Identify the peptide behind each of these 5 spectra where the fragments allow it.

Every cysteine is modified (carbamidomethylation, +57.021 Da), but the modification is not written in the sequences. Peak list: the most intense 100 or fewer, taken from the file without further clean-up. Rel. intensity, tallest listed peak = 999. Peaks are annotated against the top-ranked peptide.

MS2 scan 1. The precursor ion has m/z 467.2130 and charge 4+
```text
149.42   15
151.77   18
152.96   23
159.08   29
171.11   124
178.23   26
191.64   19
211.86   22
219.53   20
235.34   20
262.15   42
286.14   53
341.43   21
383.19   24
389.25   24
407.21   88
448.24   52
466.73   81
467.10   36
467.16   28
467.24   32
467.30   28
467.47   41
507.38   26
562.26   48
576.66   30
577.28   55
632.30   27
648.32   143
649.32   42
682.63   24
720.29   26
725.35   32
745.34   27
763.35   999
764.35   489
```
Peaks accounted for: nothing assigned
Peptide candidates: no peptide assigned
Neutral mass: 1864.823 Da

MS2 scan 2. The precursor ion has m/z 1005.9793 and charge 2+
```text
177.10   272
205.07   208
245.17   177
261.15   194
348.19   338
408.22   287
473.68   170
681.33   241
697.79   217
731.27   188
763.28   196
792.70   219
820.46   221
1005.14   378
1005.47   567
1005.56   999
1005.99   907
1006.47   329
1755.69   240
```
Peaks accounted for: nothing assigned
Peptide candidates: unknown
Neutral mass: 2009.944 Da

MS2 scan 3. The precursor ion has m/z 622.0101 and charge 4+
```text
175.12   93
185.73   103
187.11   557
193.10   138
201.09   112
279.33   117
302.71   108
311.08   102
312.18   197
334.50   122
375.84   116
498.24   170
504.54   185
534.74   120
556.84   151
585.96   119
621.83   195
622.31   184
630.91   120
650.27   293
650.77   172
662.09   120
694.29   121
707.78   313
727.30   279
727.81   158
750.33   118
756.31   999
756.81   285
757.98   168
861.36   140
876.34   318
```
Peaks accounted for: nothing assigned
Peptide candidates: not identified
Neutral mass: 2484.011 Da

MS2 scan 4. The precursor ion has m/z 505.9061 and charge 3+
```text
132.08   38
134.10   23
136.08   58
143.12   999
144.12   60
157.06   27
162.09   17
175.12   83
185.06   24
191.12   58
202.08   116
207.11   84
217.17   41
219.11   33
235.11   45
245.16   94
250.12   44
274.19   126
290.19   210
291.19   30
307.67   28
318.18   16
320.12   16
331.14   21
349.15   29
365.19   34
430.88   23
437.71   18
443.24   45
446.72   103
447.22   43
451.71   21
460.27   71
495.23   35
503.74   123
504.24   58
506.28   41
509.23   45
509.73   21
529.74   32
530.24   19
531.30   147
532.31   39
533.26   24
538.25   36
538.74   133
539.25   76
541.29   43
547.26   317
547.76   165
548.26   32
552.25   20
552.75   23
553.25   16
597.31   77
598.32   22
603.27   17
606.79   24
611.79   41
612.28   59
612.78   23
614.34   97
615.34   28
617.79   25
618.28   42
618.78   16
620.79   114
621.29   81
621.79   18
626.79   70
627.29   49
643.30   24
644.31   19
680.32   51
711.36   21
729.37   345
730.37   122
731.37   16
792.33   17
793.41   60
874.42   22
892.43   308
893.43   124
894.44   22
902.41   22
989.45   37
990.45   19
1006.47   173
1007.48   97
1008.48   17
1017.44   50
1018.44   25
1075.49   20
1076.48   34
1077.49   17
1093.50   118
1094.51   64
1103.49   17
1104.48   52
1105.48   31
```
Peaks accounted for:
136.08,Y immonium
365.19,b8-H3PO4^2
446.72,b9-H3PO4^2
503.74,b11-H3PO4^2
538.74,y10-H3PO4^2
621.29,b12^2
729.37,b8-H3PO4
730.37,b8-H3PO4 M+1
892.43,b9-H3PO4
893.43,b9-H3PO4 M+1
1006.47,b11-H3PO4
1007.48,b11-H3PO4 M+1
1075.49,y10-H3PO4
1104.48,b11
1105.48,b11 M+1
Peptide candidates:
1. EGVGAFVS[+79.9663]YGGHKK (70%)
2. EGVGAFVSY[+79.9663]GGHKK (25%)
These differ only in where the modification sits.
Neutral mass: 1514.696 Da

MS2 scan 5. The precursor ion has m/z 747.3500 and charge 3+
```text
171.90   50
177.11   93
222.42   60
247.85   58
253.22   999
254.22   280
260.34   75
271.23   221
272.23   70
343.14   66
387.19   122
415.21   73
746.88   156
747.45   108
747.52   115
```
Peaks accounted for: nothing assigned
Peptide candidates: unidentified
Neutral mass: 2239.028 Da

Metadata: This one is from Plasmodium berghei anka. The study examines the role of the SKP1/Cullin1/FBXO1 E3 ubiquitin ligase complex across Plasmodium berghei development. These runs are anti-HA co-immunoprecipitations of HA-tagged complex components (for example RBX1, SKP1, FBXO1, FBXL2, CDPK1) from purified gametocytes or ookinetes, compared with untagged wild-type controls, to identify interacting proteins. Low-resolution MS/MS; allow 0.5 m/z on fragment masses.